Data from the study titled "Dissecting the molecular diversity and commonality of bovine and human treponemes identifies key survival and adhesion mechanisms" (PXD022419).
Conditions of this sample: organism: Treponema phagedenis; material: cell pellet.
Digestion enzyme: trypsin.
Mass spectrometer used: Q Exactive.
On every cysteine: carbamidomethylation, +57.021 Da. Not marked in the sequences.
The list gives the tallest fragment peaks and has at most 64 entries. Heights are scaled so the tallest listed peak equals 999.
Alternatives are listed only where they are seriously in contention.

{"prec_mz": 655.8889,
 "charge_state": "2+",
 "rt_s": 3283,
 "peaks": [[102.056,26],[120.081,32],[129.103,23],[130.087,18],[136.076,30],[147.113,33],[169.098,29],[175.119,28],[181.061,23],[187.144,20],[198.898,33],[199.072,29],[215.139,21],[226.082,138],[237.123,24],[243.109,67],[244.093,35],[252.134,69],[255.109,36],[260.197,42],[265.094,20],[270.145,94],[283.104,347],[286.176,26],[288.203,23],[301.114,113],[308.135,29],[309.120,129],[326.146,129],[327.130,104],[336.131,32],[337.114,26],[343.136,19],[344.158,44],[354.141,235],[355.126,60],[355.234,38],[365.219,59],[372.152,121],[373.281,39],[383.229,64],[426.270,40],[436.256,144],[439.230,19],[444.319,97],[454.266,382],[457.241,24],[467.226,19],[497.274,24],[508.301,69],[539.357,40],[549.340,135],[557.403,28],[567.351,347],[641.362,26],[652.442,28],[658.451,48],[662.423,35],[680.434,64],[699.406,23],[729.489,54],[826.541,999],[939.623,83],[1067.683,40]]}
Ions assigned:
y(1) +K: 147.113
y(2) +I: 260.197
y(3) +I: 373.281
y(4) +A: 444.319
y(5) +I: 557.403
y(6) +T: 658.451
y(7) +A: 729.489
y(8) +P: 826.541
y(9) +I: 939.623
y(11) +GA: 1067.683
b(2) +EN: 244.093
b(3) +G: 301.114
b(4) +A: 372.152
y(1)-H2O: 129.103
y(1)-NH3: 130.087
b(2)-H2O: 226.082
b(3)-H2O: 283.104
b(4)-H2O: 354.141
b(4)-NH3: 355.126
b(5)-H2O: 467.226
a(1): 102.056
a(4): 344.158
int PA: 169.098
int TI-CO: 187.144
int TI: 215.139
int NGA: 243.109
int PAT-H2O: 252.134
int PAT: 270.145
int ATI: 286.176
int IPAT: 383.229
int PATIA: 454.266
int PATIAI: 567.351
Peptide: ENGAIPATIAIIK
Reliability: 99%
Modifications: none | Molecular formula: C59H103N15O18 | Precursor mass error: +2.1 ppm | Bonds covered: 11 of 12 | From protein: Pseudouridine-5'-phosphate glycosidase (yeiN, A0A0B7GQT0) | Location: 54-66 | Measured neutral mass: 1309.763 Da